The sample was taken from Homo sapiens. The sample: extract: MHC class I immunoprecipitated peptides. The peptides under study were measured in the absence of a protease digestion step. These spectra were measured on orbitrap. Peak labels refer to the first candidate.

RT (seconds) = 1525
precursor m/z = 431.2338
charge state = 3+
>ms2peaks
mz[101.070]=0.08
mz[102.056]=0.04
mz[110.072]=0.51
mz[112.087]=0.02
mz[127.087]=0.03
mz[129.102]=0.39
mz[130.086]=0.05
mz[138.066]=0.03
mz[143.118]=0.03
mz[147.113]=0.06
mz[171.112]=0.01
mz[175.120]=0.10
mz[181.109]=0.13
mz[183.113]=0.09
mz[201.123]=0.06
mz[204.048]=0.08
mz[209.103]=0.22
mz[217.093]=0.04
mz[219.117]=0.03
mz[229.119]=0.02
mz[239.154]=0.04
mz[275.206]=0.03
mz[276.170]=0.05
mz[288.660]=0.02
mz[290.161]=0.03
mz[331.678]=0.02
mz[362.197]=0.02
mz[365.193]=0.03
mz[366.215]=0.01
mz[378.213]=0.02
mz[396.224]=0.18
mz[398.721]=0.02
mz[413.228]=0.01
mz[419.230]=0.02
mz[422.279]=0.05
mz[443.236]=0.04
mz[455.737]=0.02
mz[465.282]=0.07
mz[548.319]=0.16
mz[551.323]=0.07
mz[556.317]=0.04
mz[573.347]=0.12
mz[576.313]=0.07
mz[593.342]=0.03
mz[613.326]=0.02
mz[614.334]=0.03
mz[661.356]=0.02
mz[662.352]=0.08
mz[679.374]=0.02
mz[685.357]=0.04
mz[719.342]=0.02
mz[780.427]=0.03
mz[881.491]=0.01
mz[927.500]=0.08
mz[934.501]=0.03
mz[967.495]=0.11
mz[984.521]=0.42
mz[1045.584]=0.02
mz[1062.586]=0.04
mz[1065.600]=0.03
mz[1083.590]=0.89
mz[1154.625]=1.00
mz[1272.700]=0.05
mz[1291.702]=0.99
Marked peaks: 101.070 = Imm-Q; 102.056 = Imm-E; 110.072 = Imm-H; 112.087 = Imm-R-NH3; 143.118 = internal AV-CO; 171.112 = internal AV; 175.120 = y1; 181.109 = a2; 209.103 = b2; 290.161 = b3-H2O; 365.193 = b4; 443.236 = y3-NH3; 455.737 = y7-NH3++; 556.317 = y4-NH3; 573.347 = y4; 685.357 = y5-NH3; 719.342 = b7; 927.500 = y7; 967.495 = y8-NH3; 984.521 = y8; 1083.590 = y9; 1154.625 = y10
Assignment: HAVGPQEIRER (confidence 99%)
Molecular formula: C54H90N20O17
Monoisotopic mass: 1290.6793 Da
Mass error: +0.2 ppm
Share of listed intensity explained: 56%
Protein match: ATP-dependent DNA helicase DDX31 (DDX31, Q9H8H2)
Location: 679-689
Species: Homo sapiens
Order not shown by the fragments: P5-E7, I8-E10